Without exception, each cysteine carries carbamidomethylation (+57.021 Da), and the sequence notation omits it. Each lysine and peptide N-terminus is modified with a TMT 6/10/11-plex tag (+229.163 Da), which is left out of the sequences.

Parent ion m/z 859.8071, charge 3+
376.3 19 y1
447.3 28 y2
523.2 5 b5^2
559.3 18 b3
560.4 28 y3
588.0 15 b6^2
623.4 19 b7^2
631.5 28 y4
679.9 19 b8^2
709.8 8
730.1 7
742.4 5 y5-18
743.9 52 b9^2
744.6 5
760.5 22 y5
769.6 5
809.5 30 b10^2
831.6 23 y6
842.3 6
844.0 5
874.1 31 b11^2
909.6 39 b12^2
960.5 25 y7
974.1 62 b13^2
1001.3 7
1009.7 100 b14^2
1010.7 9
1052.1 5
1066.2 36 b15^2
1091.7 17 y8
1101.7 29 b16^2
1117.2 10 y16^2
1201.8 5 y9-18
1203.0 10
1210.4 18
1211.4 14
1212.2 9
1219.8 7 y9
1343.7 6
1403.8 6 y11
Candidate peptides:
- DVDKEEALQMEAEALAK (confidence 0.99)
Modifications: only the fixed ones
Theoretical neutral mass: 2576.3976 Da
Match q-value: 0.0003
Source protein: Phosphatidylinositol 4-phosphate 3-kinase C2 domain-containing subunit alpha (PIK3C2A, O00443)
Organism: Homo sapiens
Neutral mass: 2576.399 Da
Stretches of unproven order: V2-D3, K4-E5

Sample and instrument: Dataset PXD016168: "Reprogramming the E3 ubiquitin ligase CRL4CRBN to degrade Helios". The sample under study is from Homo sapiens. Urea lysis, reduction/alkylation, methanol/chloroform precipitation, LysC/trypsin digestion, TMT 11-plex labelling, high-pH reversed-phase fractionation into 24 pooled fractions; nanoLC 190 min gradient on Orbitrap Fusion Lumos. Experimental condition: run type: fraction series; strain: Jurkat; material: cells; health: T-cell acute lymphoblastic leukemia cell line; time: 4 hours; tmt channels: vehicle (DMSO) x3, ALV1 1 µM, ALV2 1 µM; fraction: 13. The protease here was trypsin. The instrument in this experiment was Orbitrap Fusion Lumos; ions were fragmented by CID. MS2 resolution: low (0.5 m/z tolerance).